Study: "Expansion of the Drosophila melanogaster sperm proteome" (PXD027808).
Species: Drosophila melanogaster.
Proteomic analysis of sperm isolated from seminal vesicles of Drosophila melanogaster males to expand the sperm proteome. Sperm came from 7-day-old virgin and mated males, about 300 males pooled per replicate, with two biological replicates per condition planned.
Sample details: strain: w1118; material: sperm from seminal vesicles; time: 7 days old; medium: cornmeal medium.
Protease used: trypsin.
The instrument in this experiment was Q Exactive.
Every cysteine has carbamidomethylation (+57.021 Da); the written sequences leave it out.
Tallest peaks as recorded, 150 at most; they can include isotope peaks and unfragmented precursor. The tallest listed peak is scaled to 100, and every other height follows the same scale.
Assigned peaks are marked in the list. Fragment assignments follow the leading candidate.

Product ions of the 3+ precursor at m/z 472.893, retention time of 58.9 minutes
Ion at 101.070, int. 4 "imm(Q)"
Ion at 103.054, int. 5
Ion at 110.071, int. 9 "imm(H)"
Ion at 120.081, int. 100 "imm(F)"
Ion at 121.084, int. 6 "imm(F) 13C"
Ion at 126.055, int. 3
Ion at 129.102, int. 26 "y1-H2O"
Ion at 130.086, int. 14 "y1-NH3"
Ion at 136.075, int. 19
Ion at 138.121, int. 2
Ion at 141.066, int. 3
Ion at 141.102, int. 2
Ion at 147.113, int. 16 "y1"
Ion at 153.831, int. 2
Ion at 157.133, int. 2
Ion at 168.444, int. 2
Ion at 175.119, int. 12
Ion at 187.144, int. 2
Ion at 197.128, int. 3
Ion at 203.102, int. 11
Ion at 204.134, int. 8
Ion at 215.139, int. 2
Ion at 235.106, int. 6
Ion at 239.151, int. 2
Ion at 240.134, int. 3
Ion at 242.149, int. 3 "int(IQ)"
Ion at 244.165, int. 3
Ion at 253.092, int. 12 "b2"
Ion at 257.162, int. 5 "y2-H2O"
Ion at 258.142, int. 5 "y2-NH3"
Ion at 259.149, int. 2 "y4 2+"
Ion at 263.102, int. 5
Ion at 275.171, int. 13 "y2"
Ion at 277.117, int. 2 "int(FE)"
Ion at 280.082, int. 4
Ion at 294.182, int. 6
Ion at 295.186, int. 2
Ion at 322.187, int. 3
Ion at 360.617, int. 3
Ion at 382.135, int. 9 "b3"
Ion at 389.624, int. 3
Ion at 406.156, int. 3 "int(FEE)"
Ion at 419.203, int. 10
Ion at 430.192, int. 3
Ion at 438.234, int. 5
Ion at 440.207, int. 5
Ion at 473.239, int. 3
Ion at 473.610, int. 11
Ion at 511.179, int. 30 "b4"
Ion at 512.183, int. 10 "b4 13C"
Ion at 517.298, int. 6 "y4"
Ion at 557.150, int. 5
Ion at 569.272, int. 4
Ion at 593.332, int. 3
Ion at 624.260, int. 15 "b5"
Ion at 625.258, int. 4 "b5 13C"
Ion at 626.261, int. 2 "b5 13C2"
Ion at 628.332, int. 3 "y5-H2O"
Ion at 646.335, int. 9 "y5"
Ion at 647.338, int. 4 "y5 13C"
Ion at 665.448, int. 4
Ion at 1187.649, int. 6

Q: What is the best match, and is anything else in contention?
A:
1. DHEEIFEEIQK 99%